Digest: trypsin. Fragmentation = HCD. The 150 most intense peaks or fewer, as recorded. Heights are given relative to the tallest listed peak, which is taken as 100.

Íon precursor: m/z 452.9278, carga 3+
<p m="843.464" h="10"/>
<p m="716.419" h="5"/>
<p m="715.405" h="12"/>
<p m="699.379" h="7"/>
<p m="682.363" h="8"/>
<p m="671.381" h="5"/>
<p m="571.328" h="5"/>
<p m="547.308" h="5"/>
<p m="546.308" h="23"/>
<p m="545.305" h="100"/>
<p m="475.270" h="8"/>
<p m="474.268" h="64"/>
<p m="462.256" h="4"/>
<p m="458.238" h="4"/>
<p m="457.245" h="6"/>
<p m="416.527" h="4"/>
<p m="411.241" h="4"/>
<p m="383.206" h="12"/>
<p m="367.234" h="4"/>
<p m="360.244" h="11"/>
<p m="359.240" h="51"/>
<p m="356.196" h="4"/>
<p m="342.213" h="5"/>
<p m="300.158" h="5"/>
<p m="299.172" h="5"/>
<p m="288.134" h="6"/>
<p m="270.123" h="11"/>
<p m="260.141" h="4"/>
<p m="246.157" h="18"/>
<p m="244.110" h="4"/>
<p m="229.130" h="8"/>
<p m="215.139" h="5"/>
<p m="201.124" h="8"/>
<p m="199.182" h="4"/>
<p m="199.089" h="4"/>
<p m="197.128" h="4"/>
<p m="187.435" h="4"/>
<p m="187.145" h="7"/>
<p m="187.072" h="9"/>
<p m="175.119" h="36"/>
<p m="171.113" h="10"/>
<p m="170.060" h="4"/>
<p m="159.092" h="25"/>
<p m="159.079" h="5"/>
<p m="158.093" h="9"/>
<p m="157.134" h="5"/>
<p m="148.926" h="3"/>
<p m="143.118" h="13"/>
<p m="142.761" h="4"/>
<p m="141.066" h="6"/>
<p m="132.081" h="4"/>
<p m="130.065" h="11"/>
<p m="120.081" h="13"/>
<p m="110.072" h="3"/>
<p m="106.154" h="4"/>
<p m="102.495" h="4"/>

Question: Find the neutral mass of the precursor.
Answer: 1355.762 Da. Working: subtract the proton mass 1.00728 from the m/z, then multiply by 3.

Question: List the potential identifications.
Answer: WTLIGAGLADLAR
Confidence: 0.99

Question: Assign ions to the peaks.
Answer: 545.305 -> y5 | 474.268 -> y4 | 359.240 -> y3 | 175.119 -> y1 | 159.092 -> imm(W) | 546.308 -> y5 13C | 246.157 -> y2 | 143.118 -> int. IG-CO | 715.405 -> y7 | 383.206 -> b3-H2O | 360.244 -> y3 13C | 270.123 -> b2-H2O | 171.113 -> int. IG | 843.464 -> y9 | 187.072 -> int. AD | 158.093 -> y1-NH3 | 475.270 -> y4 13C | 229.130 -> y2-NH3 | 699.379 -> b7 | 187.145 -> int. TL-CO | 457.245 -> y4-NH3 | 288.134 -> b2 | 342.213 -> y3-NH3 | 300.158 -> int. LAD | 299.172 -> int. IGAG | 547.308 -> y5 13C2 | 571.328 -> b5 | 215.139 -> int. TL | 197.128 -> int. TL-H2O | 260.141 -> a2

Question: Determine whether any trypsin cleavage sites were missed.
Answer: Missed sites: 0.

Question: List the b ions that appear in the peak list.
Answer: b2, b5 and b7.

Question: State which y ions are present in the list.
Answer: y1, y2, y3, y4, y5, y7 and y9.

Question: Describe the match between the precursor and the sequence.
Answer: The error is +4.0 ppm, given a calculated m/z of 452.9260.